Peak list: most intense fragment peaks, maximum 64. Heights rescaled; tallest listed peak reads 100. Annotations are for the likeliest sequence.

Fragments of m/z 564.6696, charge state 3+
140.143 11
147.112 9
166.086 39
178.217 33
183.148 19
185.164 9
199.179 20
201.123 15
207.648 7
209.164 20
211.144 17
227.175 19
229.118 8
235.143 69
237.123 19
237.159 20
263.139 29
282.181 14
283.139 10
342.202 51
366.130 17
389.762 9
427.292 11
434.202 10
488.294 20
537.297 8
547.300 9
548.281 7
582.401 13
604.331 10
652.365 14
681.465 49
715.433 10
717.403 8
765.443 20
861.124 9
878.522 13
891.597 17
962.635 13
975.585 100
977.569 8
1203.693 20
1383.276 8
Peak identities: 147.112 [y1 +K], 652.365 [y5], 765.443 [y6 +L], 878.522 [y7 +L], 975.585 [y8 +P], 488.294 [y8²⁺], 1203.693 [y10 +DI], 715.433 [y12²⁺ +IL], 263.139 [b2 +YV], 604.331 [b5 +ILD], 235.143 [a2], 342.202 [internal-ILD]
Interpretation: YVILDIPLLFETKK (prob. 99%)
PTMs: none; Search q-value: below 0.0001; Protein: Dephospho-CoA kinase domain-containing protein (DCAKD, Q8WVC6); Measured neutral mass: 1690.987 Da; Residues the ladder does not order: Y1-V2, F10-K13

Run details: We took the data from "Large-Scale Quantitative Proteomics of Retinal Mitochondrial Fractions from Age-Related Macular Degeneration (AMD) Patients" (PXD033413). Sampled organism(s): Homo sapiens. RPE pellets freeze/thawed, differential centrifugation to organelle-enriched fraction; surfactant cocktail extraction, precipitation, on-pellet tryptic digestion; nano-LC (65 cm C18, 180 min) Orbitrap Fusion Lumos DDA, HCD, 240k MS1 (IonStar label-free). Sample conditions: material: retinal pigment epithelium, organelle-enriched fraction; clinical group: early AMD (Minnesota Grading System stage 2). The digest was prepared with trypsin. Instrument = Orbitrap Fusion Lumos.